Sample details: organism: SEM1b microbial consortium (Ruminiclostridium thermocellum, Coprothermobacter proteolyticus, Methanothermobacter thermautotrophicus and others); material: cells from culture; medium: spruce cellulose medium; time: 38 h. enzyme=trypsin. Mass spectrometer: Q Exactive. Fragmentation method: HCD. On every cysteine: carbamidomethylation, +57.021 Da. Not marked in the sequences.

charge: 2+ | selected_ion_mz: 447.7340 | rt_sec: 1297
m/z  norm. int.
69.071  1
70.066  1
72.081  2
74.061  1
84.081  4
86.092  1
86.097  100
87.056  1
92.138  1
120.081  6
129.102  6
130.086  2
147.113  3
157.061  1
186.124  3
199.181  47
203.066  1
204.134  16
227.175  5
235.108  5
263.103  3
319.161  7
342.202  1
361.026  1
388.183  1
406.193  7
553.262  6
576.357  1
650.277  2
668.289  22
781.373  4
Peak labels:
147.113 → y(1) +K
204.134 → y(2) +G
319.161 → y(3) +D
406.193 → y(4) +S
553.262 → y(5) +F
668.289 → y(6) +D
781.373 → y(7) +I
227.175 → b(2) +LI
342.202 → b(3) +D
129.102 → y(1)-H2O
130.086 → y(1)-NH3
186.124 → y(2)-H2O
388.183 → y(4)-H2O
650.277 → y(6)-H2O
199.181 → a(2)
203.066 → SD internal
235.108 → FS internal
263.103 → DF internal
84.081 → immonium K-NH3
86.097 → immonium L/I
120.081 → immonium F
Best match: LIDFSDGK
Confidence in the match: 0.99
Modified residues: none
Elemental formula: C40H63N9O14
Calculated monoisotopic mass: 893.4494 Da
Explained intensity: 95%
Cleavages seen: 7 of 7
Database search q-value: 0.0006
Protein match: Tyrosine--tRNA ligase (tyrS, L7VLL2)
Protein positions: 110-117
Species: Thermoclostridium stercorarium
Measured neutral mass: 893.453 Da
Stretches of unproven order: none